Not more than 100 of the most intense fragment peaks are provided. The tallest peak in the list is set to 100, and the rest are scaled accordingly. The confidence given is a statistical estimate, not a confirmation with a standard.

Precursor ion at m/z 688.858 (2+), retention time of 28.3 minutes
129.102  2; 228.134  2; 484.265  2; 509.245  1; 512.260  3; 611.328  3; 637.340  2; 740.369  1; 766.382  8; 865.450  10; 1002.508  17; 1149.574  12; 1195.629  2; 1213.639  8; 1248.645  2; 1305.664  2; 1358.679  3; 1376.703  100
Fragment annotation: 509.25 is y4, 637.34 is y5 +K, 766.38 is y6 +E, 865.45 is y7 +V, 1002.51 is y8 +H, 1149.57 is y9 +F, 1248.65 is y10 +V, 1305.66 is y11 +G, 228.13 is b3 +AGV, 512.26 is b5 +FH, 611.33 is b6 +V, 740.37 is b7 +E, 1195.63 is b11, 484.27 is a5, 1376.70 is p
Hits:
  AGVFHVEKNGRY 0.99
Mods: none; Molecular formula: C62H93N19O17; Calculated mass: 1375.6997 Da; Share of listed intensity explained: 93%; Cleavages seen: 9 of 11; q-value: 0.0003; Protein match: CD44 antigen (CD44, Q29423); Neutral mass: 1375.701 Da; Residues the ladder does not order: N9-R11

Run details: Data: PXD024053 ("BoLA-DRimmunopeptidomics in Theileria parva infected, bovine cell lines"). Organism of origin: Bos taurus. Was there a digestion step? No, the peptides were measured without protease treatment.